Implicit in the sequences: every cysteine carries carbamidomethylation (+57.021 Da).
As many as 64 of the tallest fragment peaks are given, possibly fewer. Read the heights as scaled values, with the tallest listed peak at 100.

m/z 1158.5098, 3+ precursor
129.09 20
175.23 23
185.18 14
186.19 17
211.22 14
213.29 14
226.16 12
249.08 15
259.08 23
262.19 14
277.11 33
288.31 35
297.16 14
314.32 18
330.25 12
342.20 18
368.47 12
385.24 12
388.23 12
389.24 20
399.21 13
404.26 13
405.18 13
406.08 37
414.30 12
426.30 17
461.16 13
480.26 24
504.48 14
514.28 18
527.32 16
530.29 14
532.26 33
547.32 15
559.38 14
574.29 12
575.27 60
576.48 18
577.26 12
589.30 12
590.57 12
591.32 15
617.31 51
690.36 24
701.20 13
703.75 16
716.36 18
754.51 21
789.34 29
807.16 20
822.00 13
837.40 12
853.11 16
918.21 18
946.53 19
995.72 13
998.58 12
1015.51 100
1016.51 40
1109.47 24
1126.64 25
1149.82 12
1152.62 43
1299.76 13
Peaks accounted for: 175.23 -> y1 +R; 288.31 -> y2 +I; 504.48 -> y4 +SE; 575.27 -> y5 +A; 690.36 -> y6 +D; 789.34 -> y7 +V; 1015.51 -> y9 +PE; 1152.62 -> y10 +H; 1299.76 -> y11 +F; 277.11 -> b2 +M[+15.9949]E; 406.08 -> b3 +E; 591.32 -> b5 +GQ; 399.21 -> y3-H2O; 259.08 -> b2-H2O; 388.23 -> b3-H2O; 574.29 -> b5-NH3; 249.08 -> a2; 998.58 -> y9-NH3 or y25-H2O^3; 1016.51 -> y9 isotope
Likeliest peptide: M[+15.9949]EEGQYVVVDNDENEFM[+15.9949]LFHPEVDASEIR [secure, 99%]
PTMs: oxidation on M1 and oxidation on M17 | Formula: C149H221N37O55S2 | Calculated mass: 3472.5075 Da | Backbone bonds with an ion: 12 of 28 | Organism: Salmonella phage | Residues the ladder does not order: M1-E2, G4-Q5, Y6-L18, P21-E22, S26-E27

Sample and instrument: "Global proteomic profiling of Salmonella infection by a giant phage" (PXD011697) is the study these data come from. Sample from Salmonella phage SPN3US. Recorded for this sample: material: cells; medium: M9CA medium with glucose. Digest: trypsin. Spectra were acquired on Orbitrap Fusion Lumos. Fragment masses are of low resolution, good to about 0.5 m/z.